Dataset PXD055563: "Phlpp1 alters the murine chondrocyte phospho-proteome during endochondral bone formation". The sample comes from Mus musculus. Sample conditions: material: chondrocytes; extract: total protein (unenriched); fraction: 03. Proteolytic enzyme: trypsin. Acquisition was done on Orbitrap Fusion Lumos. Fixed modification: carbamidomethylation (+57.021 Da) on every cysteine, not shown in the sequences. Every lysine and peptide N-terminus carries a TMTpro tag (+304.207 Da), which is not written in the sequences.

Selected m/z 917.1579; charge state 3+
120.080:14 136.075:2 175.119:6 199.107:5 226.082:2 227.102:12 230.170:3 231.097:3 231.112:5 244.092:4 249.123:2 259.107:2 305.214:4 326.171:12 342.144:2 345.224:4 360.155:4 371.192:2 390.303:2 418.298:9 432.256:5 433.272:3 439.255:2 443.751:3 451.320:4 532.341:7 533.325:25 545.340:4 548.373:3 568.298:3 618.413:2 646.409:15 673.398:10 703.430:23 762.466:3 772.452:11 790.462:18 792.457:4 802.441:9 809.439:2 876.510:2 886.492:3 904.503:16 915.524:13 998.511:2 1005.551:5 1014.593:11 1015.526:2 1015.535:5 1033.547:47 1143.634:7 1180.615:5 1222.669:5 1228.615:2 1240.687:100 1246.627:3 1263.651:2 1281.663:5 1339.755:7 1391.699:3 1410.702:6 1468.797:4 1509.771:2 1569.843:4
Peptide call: LDLGSNEFTEVPEVLEQLSGLR, probability 99%
Mass error: +0.5 ppm
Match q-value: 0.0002
Protein match: Erbin (Erbin, Q80TH2)
Taxon: Mus musculus
Precursor neutral mass: 2748.452 Da
Order not shown by the fragments: G20-L21
Explained peaks: [(120.080, "F immonium"), (175.119, "y1"), (199.107, "int PE-CO"), (226.082, "int NE-H2O"), (227.102, "int PE"), (231.097, "int TE"), (231.112, "int FT-H2O"), (244.092, "int NE"), (249.123, "int FT"), (305.214, "whole tag"), (326.171, "int EVP"), (345.224, "y3"), (371.192, "int LEQ"), (390.303, "a1"), (418.298, "b1"), (432.256, "y4"), (439.255, "int PEVL"), (533.325, "b2"), (545.340, "y5"), (568.298, "int PEVLE"), (618.413, "a3"), (646.409, "b3"), (673.398, "y6"), (703.430, "b4"), (762.466, "a5"), (772.452, "b5-H2O"), (790.462, "b5"), (802.441, "y7"), (876.510, "a6"), (886.492, "b6-H2O"), (904.503, "b6"), (915.524, "y8"), (1005.551, "a7"), (1014.593, "y9"), (1015.535, "b7-H2O"), (1033.547, "b7"), (1143.634, "y10"), (1180.615, "b8"), (1222.669, "y11-H2O"), (1240.687, "y11"), (1263.651, "b9-H2O"), (1281.663, "b9"), (1339.755, "y12"), (1410.702, "b10"), (1468.797, "y13"), (1509.771, "b11"), (1569.843, "y14")]